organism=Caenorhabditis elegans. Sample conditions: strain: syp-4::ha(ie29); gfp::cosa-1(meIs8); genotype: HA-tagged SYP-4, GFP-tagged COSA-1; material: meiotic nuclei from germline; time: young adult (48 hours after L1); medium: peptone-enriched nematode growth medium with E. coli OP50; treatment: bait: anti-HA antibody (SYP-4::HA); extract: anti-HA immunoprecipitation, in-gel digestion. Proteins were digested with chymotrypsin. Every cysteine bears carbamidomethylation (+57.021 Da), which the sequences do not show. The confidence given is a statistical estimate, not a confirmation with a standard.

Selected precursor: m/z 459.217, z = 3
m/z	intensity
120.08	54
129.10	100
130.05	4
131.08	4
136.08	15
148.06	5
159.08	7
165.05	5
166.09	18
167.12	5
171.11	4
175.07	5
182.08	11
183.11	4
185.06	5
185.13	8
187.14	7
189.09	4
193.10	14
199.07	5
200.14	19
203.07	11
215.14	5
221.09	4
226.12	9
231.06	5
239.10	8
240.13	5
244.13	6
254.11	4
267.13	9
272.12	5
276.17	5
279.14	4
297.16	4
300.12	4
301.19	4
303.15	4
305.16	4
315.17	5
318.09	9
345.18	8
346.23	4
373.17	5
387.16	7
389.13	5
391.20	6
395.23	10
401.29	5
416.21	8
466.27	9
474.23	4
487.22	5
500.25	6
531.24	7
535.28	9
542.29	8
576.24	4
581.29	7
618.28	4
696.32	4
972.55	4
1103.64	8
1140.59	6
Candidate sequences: {"FKDTTSDDAKTF": "99%"}
PTMs: none; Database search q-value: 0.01; Protein match: Protein disulfide-isomerase 2 (pdi-2, Q17770); Taxon: Caenorhabditis elegans; Neutral mass: 1374.629 Da; Order taken from the database: F1-K2, T4-S6
Fragment ions: 166.09: y1, 267.13: y2, 395.23: y3, 466.27: y4, 581.29: y5, 696.32: y6, 276.17: b2, 391.20: b3, 474.23: b4-H2O, 301.19: int. AKT, 315.17: int. DAK, 318.09: int. SDD, 389.13: int. SDDA, 416.21: int. DAKT, 120.08: F immonium